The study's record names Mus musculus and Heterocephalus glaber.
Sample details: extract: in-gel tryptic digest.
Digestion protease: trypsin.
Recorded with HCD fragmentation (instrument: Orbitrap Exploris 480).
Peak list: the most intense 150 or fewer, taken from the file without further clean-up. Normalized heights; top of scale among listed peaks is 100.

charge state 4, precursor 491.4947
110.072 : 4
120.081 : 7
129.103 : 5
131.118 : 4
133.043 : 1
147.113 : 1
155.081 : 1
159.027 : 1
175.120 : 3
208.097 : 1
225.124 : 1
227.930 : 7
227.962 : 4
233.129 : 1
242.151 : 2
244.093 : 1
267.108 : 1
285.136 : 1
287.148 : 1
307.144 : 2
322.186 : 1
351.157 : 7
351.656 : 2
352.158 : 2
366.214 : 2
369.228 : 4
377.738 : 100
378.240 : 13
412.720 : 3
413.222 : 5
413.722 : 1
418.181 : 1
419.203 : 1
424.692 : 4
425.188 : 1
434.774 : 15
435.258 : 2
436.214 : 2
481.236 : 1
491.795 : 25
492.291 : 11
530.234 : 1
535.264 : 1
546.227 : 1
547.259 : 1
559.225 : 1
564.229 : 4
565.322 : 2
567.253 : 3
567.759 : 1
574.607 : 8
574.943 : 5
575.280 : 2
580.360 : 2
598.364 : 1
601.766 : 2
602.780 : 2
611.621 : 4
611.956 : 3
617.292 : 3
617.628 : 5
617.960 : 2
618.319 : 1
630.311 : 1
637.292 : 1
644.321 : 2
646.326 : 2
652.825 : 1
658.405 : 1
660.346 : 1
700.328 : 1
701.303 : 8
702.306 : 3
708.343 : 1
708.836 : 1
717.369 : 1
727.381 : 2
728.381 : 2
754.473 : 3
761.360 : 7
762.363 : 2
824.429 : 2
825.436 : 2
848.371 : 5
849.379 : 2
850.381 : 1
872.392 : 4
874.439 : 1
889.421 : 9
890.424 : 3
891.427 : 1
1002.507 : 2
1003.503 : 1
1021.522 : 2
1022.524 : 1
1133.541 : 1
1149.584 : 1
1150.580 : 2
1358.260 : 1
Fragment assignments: y1+ +K = 147.113 | y2+ +C[Carbamidomethyl] = 307.144 | y5+ +HEQ = 701.303 | y5++ = 351.157 | y6+ +F = 848.371 | y6++ = 424.692 | y7++ +I = 481.236 | y9++ +GD = 567.253 | y10++ +A = 602.780 | y14+++ = 574.607 | y15+++ +Q = 617.292 | b2+ +LQ = 242.151 | b5+ +FRD = 660.346 | b9+ = 1002.507 | y1-H2O+ = 129.103 | y3-NH3+ = 418.181 | y4-H2O+ = 546.227 | y8-NH3++ = 530.234 | b2-NH3+ = 225.124 | int AGD = 244.093 | int FRD = 419.203 | immonium H = 110.072 | immonium F = 120.081 | immonium C(cam) = 133.043 | y5++ iso1 = 351.656 | y5++ iso2 = 352.158 | y9++ iso1 = 567.759 | y14+++ iso1 = 574.943 | y14+++ iso2 = 575.280 | y15+++ iso1 = 617.628 | y15+++ iso2 = 617.960 | y5+ iso1 = 702.306 | y6+ iso1 = 849.379 | y6+ iso2 = 850.381 | b9+ iso1 = 1003.503
ID: LQFRDVAGDIFHEQC[Carbamidomethyl]K (prob. 99%)
Chemical formula: C86H131N25O26S
Calculated monoisotopic mass: 1961.9418 Da
Precursor error: +4.0 ppm
Backbone bonds with an ion: 10 of 15
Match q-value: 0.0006
Measured neutral mass: 1961.950 Da
Order not shown by the fragments: F3-D5, G8-D9, H12-Q14